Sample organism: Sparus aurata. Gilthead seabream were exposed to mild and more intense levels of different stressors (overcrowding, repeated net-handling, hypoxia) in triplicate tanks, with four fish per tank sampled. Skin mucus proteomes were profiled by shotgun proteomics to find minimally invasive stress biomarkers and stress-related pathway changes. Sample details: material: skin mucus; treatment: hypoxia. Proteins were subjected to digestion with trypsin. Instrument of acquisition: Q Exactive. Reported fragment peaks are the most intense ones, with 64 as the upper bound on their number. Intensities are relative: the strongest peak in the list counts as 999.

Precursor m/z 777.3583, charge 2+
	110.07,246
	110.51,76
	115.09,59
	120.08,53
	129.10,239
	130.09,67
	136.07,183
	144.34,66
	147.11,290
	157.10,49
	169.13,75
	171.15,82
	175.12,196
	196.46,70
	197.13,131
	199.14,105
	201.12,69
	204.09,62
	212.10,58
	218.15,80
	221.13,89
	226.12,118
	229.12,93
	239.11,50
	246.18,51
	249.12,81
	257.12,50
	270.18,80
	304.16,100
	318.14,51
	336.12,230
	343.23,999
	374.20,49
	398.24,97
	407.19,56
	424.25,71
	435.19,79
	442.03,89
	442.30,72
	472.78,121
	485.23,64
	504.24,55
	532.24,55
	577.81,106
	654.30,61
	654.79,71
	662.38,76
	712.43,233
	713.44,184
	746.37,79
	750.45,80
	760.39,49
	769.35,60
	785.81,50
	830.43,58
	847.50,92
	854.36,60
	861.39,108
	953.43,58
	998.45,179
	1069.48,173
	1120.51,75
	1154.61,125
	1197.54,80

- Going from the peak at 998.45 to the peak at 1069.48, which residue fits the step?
  Taking the difference yields 71.03, in agreement with alanine (A), residue mass 71.04.

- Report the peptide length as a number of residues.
  13 amino acid residues.

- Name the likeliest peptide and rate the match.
  DLQQAHDELAEER, strong, 90%

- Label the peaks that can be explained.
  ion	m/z
y1	175.12
y2	304.16
y4	504.24
y6	746.37
y7	861.39
y8	998.45
y9	1069.48
y10	1197.54
b2	229.12
b4	485.23
y11-18^2	654.30
y11-17^2	654.79
a2	201.12
imm. H	110.07

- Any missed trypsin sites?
  No, none.